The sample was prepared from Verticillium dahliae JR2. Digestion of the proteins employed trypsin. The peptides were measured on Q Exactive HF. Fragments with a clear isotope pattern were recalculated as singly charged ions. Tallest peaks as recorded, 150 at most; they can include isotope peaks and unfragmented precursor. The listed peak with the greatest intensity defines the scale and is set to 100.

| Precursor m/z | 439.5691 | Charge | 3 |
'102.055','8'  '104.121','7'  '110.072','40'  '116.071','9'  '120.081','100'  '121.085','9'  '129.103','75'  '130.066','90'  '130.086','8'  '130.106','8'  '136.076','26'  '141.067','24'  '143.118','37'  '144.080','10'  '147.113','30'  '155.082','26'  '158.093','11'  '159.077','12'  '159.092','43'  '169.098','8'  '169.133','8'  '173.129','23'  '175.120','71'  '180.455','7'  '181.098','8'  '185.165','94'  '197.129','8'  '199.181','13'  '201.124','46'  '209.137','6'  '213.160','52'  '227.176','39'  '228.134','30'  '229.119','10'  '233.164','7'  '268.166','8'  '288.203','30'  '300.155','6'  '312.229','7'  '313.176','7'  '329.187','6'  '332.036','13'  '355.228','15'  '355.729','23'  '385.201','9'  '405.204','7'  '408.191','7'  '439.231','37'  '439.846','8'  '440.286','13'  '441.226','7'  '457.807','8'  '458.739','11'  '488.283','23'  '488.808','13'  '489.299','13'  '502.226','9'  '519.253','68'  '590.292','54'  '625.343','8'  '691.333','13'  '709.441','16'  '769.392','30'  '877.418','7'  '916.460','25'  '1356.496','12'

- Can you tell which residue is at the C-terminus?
  R (arginine).

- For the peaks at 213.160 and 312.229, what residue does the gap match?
  Observed difference: 99.069. Matching residue: valine (V). Residue mass: 99.068.

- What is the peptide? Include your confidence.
  VIVQWTANTER [99%]

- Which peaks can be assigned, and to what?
  175.120 = y1, 405.204 = y3, 519.253 = y4, 590.292 = y5, 691.333 = y6, 877.418 = y7, 213.160 = b2, 312.229 = b3, 158.093 = y1-NH3, 502.226 = y4-NH3, 185.165 = a2, 102.055 = immonium E, 159.092 = immonium W